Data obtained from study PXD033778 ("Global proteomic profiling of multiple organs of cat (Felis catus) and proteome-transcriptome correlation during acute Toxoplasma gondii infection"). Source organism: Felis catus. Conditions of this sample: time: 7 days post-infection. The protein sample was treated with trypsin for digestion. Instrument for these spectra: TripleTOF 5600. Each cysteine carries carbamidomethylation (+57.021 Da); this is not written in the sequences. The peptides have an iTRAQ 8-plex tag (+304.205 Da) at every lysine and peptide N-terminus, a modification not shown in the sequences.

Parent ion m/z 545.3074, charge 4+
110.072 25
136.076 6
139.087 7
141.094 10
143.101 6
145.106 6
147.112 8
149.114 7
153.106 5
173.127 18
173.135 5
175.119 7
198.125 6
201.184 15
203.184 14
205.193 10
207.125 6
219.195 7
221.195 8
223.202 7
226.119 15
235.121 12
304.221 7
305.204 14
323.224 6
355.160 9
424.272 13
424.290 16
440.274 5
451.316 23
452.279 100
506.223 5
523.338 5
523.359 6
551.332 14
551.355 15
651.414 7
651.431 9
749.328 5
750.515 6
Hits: {"FVPQEMGPHTVTVK": "probable, 90%"}
Elemental formula: C85[13C]14H160N24[15N]2O26S; Mass error: -5.7 ppm; Cleavages seen: 3 of 13; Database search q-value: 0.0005; Source protein: Calponin-homology (CH) domain-containing protein (FLNC, A0ABI7X0H7)
Marked peaks: y1 451.316, y3 651.431, b1 452.279, int(PQ) 226.119, int(PQE) 355.160, imm. H 110.072